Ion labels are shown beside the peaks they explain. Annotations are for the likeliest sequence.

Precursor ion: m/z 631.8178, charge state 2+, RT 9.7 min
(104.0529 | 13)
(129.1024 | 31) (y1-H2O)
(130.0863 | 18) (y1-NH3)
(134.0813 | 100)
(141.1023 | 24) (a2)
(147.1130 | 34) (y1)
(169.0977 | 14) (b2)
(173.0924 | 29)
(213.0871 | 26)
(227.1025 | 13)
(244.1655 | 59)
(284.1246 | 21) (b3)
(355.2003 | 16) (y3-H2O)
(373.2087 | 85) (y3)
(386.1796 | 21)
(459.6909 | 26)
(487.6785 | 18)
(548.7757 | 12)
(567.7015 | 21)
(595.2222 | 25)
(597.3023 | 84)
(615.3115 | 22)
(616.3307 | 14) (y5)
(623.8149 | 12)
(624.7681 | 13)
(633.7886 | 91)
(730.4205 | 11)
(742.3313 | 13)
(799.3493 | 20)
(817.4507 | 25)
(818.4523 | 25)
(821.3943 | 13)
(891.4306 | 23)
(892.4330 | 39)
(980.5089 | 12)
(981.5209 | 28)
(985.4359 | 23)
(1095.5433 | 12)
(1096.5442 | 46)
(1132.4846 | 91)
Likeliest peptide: APDYSIKDPEK
Confidence: confident
Mods: none | Molecular formula: C56H87N13O20 | Monoisotopic mass: 1261.6190 Da | Error: +1.6 ppm | Bonds covered: 5 of 10 | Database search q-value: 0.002 | Precursor neutral mass: 1261.621 Da

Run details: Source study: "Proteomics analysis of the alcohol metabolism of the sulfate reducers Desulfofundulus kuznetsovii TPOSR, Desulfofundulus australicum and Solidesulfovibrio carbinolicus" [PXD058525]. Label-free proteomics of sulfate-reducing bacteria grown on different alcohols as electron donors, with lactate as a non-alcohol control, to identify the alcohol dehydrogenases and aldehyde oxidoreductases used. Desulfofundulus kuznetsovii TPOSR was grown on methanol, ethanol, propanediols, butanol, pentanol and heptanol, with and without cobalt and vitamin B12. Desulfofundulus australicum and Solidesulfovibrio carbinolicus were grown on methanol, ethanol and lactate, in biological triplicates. Experimental condition: organism: Desulfofundulus kuznetsovii; strain: TPOSR; material: cells; genotype: wild type; treatment: electron donor: butanol; dose: 5 mM; medium: sulfate basal medium with cobalt and vitamin B12; time: mid-exponential phase; setting: 55 °C. The enzyme used for digestion was trypsin. The fragmentation method was HCD, and the measurements were made on Orbitrap Exploris 480.